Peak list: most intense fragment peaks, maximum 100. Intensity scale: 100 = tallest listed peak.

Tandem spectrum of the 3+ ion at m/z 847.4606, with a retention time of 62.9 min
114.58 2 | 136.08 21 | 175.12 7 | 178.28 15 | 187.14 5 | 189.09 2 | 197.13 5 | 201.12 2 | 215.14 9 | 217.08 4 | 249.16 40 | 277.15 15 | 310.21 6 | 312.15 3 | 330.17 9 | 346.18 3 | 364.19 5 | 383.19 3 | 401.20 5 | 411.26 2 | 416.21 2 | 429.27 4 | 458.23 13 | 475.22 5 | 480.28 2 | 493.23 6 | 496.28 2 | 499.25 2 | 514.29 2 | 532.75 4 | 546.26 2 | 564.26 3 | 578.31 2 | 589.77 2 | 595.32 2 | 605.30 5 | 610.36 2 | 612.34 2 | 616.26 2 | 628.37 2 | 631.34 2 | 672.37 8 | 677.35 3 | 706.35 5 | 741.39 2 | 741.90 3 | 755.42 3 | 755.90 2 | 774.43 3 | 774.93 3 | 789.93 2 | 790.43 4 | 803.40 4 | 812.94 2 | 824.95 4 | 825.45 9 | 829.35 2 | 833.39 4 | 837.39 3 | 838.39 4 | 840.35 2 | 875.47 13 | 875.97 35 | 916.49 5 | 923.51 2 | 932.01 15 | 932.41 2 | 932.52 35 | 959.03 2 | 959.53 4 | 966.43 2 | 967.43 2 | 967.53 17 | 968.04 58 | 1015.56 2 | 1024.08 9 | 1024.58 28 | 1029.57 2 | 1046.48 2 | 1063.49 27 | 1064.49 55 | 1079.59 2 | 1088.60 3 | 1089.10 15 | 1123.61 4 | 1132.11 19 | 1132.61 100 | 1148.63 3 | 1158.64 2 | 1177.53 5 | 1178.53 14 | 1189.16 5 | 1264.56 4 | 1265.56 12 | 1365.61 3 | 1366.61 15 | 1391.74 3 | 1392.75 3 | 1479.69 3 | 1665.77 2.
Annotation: 175.12 is y1, 672.37 is y6, 803.40 is y7, 916.49 is y8, 1029.57 is y9, 1158.64 is y10, 1392.75 is y12, 774.93 is y13^2, 825.45 is y14^2, 875.97 is y15^2, 932.52 is y16^2, 968.04 is y17^2, 1024.58 is y18^2, 1089.10 is y19^2, 1132.61 is y20^2, 755.42 is y20^3, 1189.16 is y21^2, 277.15 is b2, 364.19 is b3, 493.23 is b4, 677.35 is b6, 790.43 is b7, 1148.63 is b10, 812.94 is b14^2, 923.51 is y16-18^2, 959.03 is y17-18^2, 959.53 is y17-17^2, 1015.56 is y18-18^2, 1123.61 is y20-18^2, 346.18 is b3-18, 475.22 is b4-18, 249.16 is a2, 187.14 is internal IT-28, 189.09 is internal SE-28, 197.13 is internal IT-18, 201.12 is internal IS, 215.14 is internal IT, 217.08 is internal SE, 312.15 is internal ISE-18, 330.17 is internal ISE, 401.20 is internal SELA, 136.08 is immonium Y
Proposed peptides:
1. YISELAITTRPHQ(deam)IIMPSAIER 0.95
Formula: C113H186N30O34S; Theoretical neutral mass: 2539.3468 Da; Explained intensity: 59%; Backbone bonds with an ion: 16 of 21

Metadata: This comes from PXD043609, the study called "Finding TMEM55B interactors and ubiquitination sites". Sampled organism(s): Homo sapiens. Digestion protease: trypsin. Peptides were fragmented with HCD and the spectra were recorded on Orbitrap Fusion Lumos.